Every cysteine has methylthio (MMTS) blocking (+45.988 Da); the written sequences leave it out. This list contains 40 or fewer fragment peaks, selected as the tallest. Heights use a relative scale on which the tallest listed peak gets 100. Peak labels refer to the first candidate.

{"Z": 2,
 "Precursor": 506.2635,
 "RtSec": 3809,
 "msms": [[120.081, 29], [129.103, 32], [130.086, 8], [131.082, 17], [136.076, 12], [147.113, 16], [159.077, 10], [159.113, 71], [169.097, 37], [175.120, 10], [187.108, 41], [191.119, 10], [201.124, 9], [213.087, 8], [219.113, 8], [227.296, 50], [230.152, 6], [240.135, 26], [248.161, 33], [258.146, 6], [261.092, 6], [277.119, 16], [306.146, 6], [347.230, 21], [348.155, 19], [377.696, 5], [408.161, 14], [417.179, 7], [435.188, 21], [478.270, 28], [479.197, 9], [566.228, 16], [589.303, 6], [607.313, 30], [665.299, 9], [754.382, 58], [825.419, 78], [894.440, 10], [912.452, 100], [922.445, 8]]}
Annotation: 147.11 -> y1; 248.16 -> y2; 347.23 -> y3; 478.27 -> y4; 607.31 -> y5; 754.38 -> y6; 377.70 -> y6(2+); 825.42 -> y7; 912.45 -> y8; 187.11 -> b2; 258.15 -> b3; 665.30 -> b6; 129.10 -> y1-H2O; 130.09 -> y1-NH3; 589.30 -> y5-H2O; 894.44 -> y8-H2O; 169.10 -> b2-H2O; 240.14 -> b3-H2O; 159.11 -> a2; 230.15 -> a3; 131.08 -> internal SA-CO; 159.08 -> internal SA; 191.12 -> internal AF-CO; 201.12 -> internal VT; 219.11 -> internal AF; 261.09 -> internal EM; 277.12 -> internal FE; 306.15 -> internal SAF; 348.16 -> internal AFE; 408.16 -> internal FEM; 435.19 -> internal SAFE; 479.20 -> internal AFEM; 120.08 -> Imm-F
Candidates:
1. VSAFEMVTK (99%)
Modified residues: none
Molecular formula: C45H74N10O14S
Mass error: +1.8 ppm
Matched intensity: 88%
Cleavages seen: 8 of 8
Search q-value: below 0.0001
Order not shown by the fragments: none

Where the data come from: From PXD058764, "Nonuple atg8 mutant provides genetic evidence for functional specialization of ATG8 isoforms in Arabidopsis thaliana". Organism of origin: Arabidopsis thaliana. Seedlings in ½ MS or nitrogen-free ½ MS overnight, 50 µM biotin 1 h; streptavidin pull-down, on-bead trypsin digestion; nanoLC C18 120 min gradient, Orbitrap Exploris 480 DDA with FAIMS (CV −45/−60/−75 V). Conditions of this sample: strain: Col-0; material: seedlings, 7-day-old; extract: streptavidin pull-down of biotinylated proteins, on-bead trypsin digest. Digestion protease: trypsin. The mass spectrometer used was Orbitrap Exploris 480, with HCD as the fragmentation method.